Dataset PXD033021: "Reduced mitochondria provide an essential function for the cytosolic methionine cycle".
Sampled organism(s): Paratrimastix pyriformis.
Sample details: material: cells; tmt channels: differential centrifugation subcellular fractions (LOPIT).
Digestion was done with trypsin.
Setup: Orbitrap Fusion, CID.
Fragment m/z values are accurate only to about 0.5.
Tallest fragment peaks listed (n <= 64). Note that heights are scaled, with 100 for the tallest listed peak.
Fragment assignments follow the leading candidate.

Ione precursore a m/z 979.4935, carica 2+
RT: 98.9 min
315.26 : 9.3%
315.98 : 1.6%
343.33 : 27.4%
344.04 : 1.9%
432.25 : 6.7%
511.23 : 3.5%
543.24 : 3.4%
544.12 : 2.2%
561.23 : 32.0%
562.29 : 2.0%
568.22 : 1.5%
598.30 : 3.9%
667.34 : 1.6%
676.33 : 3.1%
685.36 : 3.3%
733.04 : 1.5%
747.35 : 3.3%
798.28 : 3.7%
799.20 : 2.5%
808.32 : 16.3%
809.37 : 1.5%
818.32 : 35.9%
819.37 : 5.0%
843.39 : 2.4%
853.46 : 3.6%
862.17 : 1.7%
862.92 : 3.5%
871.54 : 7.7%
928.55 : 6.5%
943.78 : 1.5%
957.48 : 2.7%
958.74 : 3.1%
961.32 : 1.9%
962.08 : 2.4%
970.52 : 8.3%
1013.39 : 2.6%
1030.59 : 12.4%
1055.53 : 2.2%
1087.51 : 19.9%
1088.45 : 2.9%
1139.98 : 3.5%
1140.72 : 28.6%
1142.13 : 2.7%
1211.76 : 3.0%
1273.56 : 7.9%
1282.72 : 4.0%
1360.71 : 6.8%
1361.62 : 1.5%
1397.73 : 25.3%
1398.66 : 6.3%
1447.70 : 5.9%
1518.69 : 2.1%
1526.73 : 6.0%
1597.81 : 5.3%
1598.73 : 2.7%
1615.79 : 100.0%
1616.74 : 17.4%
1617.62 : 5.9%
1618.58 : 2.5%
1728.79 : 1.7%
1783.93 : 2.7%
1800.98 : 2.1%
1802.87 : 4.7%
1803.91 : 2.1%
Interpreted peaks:
* 432.25 = y4
* 561.23 = y5 +E
* 676.33 = y6 +D
* 747.35 = y7 +A
* 818.32 = y8 +A
* 1030.59 = y10 +PD
* 1087.51 = y11 +G
* 1273.56 = y12 +W
* 1360.71 = y13 +S
* 1447.70 = y14 +S
* 1518.69 = y15 +A
* 1615.79 = y16 +P
* 808.32 = y16²⁺
* 343.33 = b1 +(+229.16)-I
* 598.30 = b4 +PAS
* 685.36 = b5 +S
* 871.54 = b6 +W
* 928.55 = b7 +G
* 1140.72 = b9 +PD
* 1211.76 = b10 +A
* 1282.72 = b11 +A
* 1397.73 = b12 +D
* 1526.73 = b13 +E
* 1783.93 = b16 +GTV
* 543.24 = y5-H2O
* 1597.81 = y16-H2O
* 667.34 = b5-H2O
* 853.46 = b6-H2O
* 315.26 = a1
* 970.52 = precursor-H2O²⁺
* 562.29 = y5 isotope
* 819.37 = y8 isotope
* 1088.45 = y11 isotope
* 1361.62 = y13 isotope
* 1398.66 = b12 isotope
* 1616.74 = y16 isotope
Leading candidate: (+229.16)-IPASSWGPDAADEGTVR (very high, 99%)
Calculated monoisotopic mass: 1956.9744 Da
Mass error: -1.0 ppm
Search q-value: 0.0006
Residues the ladder does not order: P8-D9, G14-V16